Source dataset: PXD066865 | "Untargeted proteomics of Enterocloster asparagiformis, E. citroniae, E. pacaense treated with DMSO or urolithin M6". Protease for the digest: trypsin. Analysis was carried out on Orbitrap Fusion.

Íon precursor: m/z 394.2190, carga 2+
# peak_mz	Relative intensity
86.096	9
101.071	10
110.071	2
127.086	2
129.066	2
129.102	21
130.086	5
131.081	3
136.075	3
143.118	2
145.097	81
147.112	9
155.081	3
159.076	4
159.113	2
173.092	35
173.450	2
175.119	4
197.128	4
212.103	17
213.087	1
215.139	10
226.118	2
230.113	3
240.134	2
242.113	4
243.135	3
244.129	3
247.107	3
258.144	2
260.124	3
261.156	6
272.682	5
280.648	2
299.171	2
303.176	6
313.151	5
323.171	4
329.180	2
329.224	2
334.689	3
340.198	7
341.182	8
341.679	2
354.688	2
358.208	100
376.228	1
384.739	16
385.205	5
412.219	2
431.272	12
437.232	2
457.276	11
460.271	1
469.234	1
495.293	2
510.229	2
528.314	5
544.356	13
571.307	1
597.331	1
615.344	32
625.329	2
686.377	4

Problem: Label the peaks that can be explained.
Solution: 129.10 -> y1-H2O | 130.09 -> y1-NH3 | 131.08 -> AS-CO internal | 145.10 -> a2 | 147.11 -> y1 | 155.08 -> b2-H2O | 159.08 -> AS internal | 173.09 -> b2 | 197.13 -> VP internal | 212.10 -> PN internal | 230.11 -> ASA internal | 240.13 -> SAV-H2O internal | 242.11 -> b3-H2O | 244.13 -> y2-NH3 | 258.14 -> SAV internal | 260.12 -> b3 | 261.16 -> y2 | 299.17 -> y6-H2O++ | 313.15 -> b4-H2O | 329.18 -> ASAV internal | 334.69 -> y7-H2O++ | 340.20 -> y3-H2O | 341.18 -> y3-NH3 | 358.21 -> y3 | 412.22 -> b5-H2O | 457.28 -> y4 | 528.31 -> y5 | 597.33 -> y6-H2O | 615.34 -> y6 | 686.38 -> y7

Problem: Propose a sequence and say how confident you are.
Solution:
  TASAVPNK (0.99)

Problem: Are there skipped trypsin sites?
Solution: None present.

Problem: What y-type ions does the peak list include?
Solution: y1, y2, y3, y4, y5, y6 and y7.

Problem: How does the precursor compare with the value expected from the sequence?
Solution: Calculated m/z 394.2191 implies an error of -0.2 ppm.